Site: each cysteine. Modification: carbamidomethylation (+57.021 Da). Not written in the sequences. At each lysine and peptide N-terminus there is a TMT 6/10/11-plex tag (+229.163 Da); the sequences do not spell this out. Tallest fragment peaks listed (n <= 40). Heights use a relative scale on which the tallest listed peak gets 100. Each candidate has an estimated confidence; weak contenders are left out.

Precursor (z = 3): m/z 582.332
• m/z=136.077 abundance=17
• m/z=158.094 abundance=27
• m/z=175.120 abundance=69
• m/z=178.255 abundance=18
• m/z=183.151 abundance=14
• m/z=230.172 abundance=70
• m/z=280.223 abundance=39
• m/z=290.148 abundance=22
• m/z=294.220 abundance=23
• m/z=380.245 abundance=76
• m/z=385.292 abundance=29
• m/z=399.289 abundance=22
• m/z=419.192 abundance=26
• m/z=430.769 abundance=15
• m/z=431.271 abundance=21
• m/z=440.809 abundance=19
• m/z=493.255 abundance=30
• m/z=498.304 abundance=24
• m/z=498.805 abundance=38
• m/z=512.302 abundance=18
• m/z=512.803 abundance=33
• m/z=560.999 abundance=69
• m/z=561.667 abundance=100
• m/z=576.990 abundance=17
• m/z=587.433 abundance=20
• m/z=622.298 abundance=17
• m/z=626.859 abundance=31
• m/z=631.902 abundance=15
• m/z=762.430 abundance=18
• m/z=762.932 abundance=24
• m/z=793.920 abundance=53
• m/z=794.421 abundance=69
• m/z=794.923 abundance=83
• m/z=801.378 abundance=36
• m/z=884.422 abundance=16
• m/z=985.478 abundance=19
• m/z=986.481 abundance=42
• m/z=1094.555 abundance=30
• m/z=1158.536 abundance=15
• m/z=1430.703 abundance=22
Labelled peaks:
m/z 175.12: y1
m/z 290.15: y2
m/z 419.19: y3
m/z 801.38: y7
m/z 587.43: b1
m/z 294.22: b1²⁺
m/z 399.29: b3²⁺
m/z 158.09: y1-NH3
m/z 884.42: y8-CH4SO
m/z 1094.56: y10-CH4SO
m/z 561.00: parent-CH4SO³⁺
m/z 230.17: cleaved tag
Leading candidate: KPLM(ox)PLGDEDR [0.99]
Monoisotopic mass: 1743.9595 Da | Matched intensity: 32% | Backbone bonds with an ion: 6 of 10 | Source protein: Dihydrodipicolinate synthetase (Dhaf_1978, B8FRA3) | Species: Desulfitobacterium hafniense | Order not fixed by the main ion series: P2-L3, P5-D8

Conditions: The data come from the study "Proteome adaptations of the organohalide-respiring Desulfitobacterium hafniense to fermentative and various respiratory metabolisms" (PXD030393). Sample source (organism): Desulfitobacterium hafniense DCB-2. Experimental condition: strain: DCB-2; material: cells; extract: OFF-Gel peptide fraction; fraction: 03. Protease for the digest: trypsin. The spectra come from Orbitrap Fusion Lumos, and fragmentation was by HCD.